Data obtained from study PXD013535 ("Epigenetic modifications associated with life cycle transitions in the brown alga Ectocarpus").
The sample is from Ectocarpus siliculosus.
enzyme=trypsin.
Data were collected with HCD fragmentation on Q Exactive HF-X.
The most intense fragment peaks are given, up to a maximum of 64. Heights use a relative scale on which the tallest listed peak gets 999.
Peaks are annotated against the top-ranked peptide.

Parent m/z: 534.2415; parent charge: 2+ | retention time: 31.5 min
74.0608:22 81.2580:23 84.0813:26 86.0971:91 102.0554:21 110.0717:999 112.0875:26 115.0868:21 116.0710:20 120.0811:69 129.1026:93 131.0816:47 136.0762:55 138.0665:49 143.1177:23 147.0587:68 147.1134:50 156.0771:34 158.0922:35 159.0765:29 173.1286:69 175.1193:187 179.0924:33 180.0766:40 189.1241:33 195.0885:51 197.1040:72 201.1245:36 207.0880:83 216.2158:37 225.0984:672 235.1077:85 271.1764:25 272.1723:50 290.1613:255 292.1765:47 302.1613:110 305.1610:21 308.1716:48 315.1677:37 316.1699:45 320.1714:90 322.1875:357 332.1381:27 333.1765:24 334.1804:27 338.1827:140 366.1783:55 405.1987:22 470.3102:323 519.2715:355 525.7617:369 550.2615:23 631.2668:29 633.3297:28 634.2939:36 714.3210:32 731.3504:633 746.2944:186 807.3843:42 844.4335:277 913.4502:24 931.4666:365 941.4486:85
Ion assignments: [(74.0608, "imm. T"), (112.0875, "imm. R-17"), (116.0710, "a1"), (120.0811, "imm. F"), (158.0922, "y1-17"), (175.1193, "y1"), (305.1610, "y2-17"), (322.1875, "y2"), (405.1987, "y6(2+)"), (631.2668, "b5"), (746.2944, "b6")]
Rank 1: (+42.01)-TDRTDDFR
Conf.: 0.90
Modifications: acetylation on the N-terminus | Monoisotopic mass: 1066.4680 Da | Bonds covered: 4 of 7 | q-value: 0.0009 | Source protein: Soluble NSF Attachment Protein (SNAP) Receptor (SNARE) (SNR19, D8LIS8) | Position in protein: 2-9 | Measured neutral mass: 1066.468 Da